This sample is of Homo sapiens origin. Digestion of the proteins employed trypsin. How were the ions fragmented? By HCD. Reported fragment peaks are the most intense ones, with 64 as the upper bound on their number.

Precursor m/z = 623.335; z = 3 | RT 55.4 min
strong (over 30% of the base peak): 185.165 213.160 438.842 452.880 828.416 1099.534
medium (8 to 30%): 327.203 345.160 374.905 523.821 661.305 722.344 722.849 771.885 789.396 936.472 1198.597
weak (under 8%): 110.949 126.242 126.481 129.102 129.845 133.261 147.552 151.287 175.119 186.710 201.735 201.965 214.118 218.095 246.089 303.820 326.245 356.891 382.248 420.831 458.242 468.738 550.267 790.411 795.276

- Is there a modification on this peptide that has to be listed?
  No modification to report.

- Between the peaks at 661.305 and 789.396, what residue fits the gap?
  They sit 128.091 apart, and that matches lysine (K) (residue mass 128.095).

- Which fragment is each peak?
  175.119 y1 +R
661.305 y5
789.396 y6 +K
936.472 y7 +F
468.738 y7(2+)
1099.534 y8 +Y
550.267 y8(2+)
1198.597 y9 +V
722.344 y11(2+) +NM
771.885 y12(2+) +V
828.416 y13(2+) +L
213.160 b2 +LV
326.245 b3 +L
185.165 a2
214.118 int. VN
218.095 int. NM-CO
246.089 int. NM
327.203 int. LVN
345.160 int. VNM
458.242 int. LVNM
722.849 y11(2+) isotope

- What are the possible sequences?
  LVLVNMVYFKGQWDR, 0.99

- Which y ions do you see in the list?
  y1, y5, y6, y7, y8, y9, y11, y12 and y13.

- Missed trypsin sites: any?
  missed=1; after K10.

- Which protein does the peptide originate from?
  Serpin B13 (SERPINB13, Q9UIV8), residues 175 to 189.